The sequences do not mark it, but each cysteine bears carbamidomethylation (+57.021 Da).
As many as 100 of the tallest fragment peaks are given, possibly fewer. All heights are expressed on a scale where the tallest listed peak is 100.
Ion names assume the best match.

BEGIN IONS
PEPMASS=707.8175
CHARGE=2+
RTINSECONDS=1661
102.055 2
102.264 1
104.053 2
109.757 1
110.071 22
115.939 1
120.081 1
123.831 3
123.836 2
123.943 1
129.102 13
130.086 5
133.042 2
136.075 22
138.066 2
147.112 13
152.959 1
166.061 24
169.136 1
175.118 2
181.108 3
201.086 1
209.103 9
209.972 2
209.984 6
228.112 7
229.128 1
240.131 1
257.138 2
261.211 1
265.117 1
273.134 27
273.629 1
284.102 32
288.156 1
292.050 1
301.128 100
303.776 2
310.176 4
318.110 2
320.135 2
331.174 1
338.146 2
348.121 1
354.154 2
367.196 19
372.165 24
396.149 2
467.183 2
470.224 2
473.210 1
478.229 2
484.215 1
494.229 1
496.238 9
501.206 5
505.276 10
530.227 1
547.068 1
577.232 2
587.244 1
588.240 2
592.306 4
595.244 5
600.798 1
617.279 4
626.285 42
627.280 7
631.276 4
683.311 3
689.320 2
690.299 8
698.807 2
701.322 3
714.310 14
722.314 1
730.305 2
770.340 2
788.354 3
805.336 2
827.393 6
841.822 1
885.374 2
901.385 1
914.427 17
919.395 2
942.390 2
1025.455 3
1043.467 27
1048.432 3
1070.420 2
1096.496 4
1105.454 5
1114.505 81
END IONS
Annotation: [(102.055, "imm(E)"), (104.053, "imm(M)"), (110.071, "imm(H)"), (129.102, "y1-H2O"), (130.086, "y1-NH3"), (136.075, "imm(Y)"), (147.112, "y1"), (181.108, "HA-CO internal"), (201.086, "AE internal"), (209.103, "HA internal"), (273.134, "a2"), (288.156, "SIS internal"), (301.128, "b2"), (310.176, "y2"), (318.110, "MEG internal"), (320.135, "HAE-H2O internal"), (338.146, "HAE internal"), (348.121, "SME internal"), (354.154, "b3-H2O"), (367.196, "y3"), (372.165, "b3"), (473.210, "a4"), (478.229, "y4-H2O"), (496.238, "y4"), (501.206, "b4"), (588.240, "b5"), (617.279, "y11-H2O^2+"), (626.285, "y11^2+"), (627.280, "y5"), (683.311, "b6-H2O"), (698.807, "parent-H2O^2+"), (701.322, "b6"), (714.310, "y6"), (770.340, "b7-H2O"), (788.354, "b7"), (827.393, "y7"), (901.385, "b8-H2O"), (914.427, "y8"), (919.395, "b8"), (1025.455, "y9-H2O"), (1043.467, "y9"), (1048.432, "b9"), (1096.496, "y10-H2O"), (1105.454, "b10"), (1114.505, "y10")]
ID: YHAESISMEGYK
Probability: 99%
Close rivals: none found
Calculated mass: 1413.6235 Da
Matched intensity: 76%
Bonds covered: 11 of 11
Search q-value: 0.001
Cleavage: one end was not made by the enzyme
Residues whose order the peaks leave open: none

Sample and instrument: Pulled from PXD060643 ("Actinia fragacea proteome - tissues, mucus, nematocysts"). The biological material was derived from Actinia fragacea. The sample: extract: SDT buffer protein extract, trypsin digest. The digest was prepared with trypsin. Recorded with HCD fragmentation (instrument: Q Exactive HF).